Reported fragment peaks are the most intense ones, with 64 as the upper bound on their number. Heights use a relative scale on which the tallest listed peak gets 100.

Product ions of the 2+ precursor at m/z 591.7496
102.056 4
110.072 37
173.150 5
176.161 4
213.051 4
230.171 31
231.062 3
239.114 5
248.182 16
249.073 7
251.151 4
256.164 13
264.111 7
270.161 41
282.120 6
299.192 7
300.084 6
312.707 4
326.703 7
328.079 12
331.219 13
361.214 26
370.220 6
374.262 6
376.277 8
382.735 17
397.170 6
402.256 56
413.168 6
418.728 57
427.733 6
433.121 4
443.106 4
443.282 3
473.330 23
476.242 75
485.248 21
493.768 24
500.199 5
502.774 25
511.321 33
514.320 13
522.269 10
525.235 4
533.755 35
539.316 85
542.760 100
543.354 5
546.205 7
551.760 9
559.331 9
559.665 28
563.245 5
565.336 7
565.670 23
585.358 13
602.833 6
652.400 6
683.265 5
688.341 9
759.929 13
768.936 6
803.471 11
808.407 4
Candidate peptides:
* [TMT6plex]-TAHLS[Phospho]DDD, 99%
PTMs: a TMT 6/10/11-plex tag on the N-terminus and phosphorylation on S5 | Formula: C42[13C]4H73N11[15N]O22P | Mass error: +3.5 ppm | Share of listed intensity explained: 53% | Neutral mass: 1181.485 Da
Peak labels: 110.07 H immonium | 230.17 tag ion | 231.06 y2-H2O+ | 249.07 y2+ | 251.15 int HL | 326.70 b4++ | 331.22 b1+ | 361.21 b5-H3PO4++ | 374.26 a2+ | 402.26 b2+ | 418.73 b6-H3PO4++ | 433.12 y4-H3PO4+ | 476.24 b7-H3PO4++ | 511.32 a3+ | 525.24 b7++ | 539.32 b3+ | 542.76 parent-H3PO4++ | 546.21 y5-H3PO4+ | 652.40 b4+ | 683.27 y6-H3PO4+

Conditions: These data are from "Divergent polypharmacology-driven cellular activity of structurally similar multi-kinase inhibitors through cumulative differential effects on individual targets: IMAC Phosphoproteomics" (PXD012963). The biological material was derived from Homo sapiens. Conditions of this sample: strain: NCI-H1155; material: cells; health: lung cancer cell line; dose: 1 µM; time: 3 h; extract: IMAC phosphopeptide enrichment; tmt channels: DMSO vehicle, foretinib, cabozantinib (duplicates each). Proteins were cut into peptides with trypsin. The mass spectrometer used for acquisition was Q Exactive.